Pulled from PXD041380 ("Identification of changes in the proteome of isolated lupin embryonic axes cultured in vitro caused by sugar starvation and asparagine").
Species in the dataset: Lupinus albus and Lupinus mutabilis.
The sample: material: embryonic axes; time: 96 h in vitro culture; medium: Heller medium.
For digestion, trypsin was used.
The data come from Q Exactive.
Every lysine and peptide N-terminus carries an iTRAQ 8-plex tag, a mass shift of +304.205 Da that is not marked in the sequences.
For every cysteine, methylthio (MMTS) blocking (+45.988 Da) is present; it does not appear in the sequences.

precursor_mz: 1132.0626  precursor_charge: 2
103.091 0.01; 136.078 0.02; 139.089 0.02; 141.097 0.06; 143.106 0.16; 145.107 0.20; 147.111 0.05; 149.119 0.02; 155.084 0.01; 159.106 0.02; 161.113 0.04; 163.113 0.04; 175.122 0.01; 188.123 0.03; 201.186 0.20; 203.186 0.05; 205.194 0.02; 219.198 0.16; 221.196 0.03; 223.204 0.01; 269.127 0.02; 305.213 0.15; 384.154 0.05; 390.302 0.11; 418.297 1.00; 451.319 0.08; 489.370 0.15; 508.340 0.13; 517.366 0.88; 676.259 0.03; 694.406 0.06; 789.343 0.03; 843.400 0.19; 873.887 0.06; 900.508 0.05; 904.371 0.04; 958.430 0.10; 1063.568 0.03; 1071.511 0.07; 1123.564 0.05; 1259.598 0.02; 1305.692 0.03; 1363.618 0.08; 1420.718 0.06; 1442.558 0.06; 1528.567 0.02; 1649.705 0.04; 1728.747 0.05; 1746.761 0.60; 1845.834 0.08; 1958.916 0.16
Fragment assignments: {"418.297": "b1", "517.366": "b2", "1746.761": "y13", "843.400": "y5", "305.213": "tag ion", "489.370": "a2", "508.340": "y2", "390.302": "a1", "958.430": "y6", "1363.618": "y9", "1845.834": "y14", "451.319": "y1", "1071.511": "y7", "694.406": "y4", "873.887": "y13²⁺", "1420.718": "b10", "900.508": "b6", "1728.747": "y13-H2O", "384.154": "internal PGND", "1649.705": "y12", "676.259": "internal PGNDYE", "1305.692": "b9", "1063.568": "b7", "136.078": "Y immonium", "269.127": "internal PGN"}
Likeliest peptide: LVPGNDYEIDCGEGK, near certain
Modifications: only the fixed ones
Chemical formula: C83[13C]14H155N23[15N]2O32S2
Precursor mass error: -0.7 ppm
Explained intensity: 73%
Observed mass: 2262.111 Da